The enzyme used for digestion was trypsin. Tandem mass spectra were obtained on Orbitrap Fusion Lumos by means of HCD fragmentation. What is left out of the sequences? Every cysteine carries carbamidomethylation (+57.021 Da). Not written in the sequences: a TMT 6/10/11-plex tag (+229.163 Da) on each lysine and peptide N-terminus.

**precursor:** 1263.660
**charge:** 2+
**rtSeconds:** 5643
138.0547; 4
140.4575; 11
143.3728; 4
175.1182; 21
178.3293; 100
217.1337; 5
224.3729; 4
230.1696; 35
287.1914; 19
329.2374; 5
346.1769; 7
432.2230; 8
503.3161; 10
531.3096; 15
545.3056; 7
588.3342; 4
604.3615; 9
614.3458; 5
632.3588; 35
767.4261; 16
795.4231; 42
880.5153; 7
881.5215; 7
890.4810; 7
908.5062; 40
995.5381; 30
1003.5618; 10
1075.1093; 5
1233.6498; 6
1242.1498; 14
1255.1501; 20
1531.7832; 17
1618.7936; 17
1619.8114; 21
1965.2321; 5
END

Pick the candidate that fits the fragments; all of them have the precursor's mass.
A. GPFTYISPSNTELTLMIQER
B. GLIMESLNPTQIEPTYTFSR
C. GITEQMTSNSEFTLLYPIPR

GPFTYISPSNTELTLMIQER (A). Counting the matched b and y ions gives 14 for A, 2 for B and 2 for C.

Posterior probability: 0.99
Assignments: b5 = 795.4231; b6 = 908.5062; b4 = 632.3588; cleaved tag = 230.1696; b7 = 995.5381; b13-NH3 = 1619.8114; y1 = 175.1182; precursor-NH3^2 = 1255.1501; b1 = 287.1914; y13 = 1531.7832; y14 = 1618.7936; a5 = 767.4261; b3 = 531.3096; a3 = 503.3161; y8 = 1003.5618; a4 = 604.3615; y3 = 432.2230; y4 = 545.3056; a6 isotope = 881.5215; internal PFT = 346.1769; y7 = 890.4810; a6 = 880.5153; y10 = 1233.6498; b4-H2O = 614.3458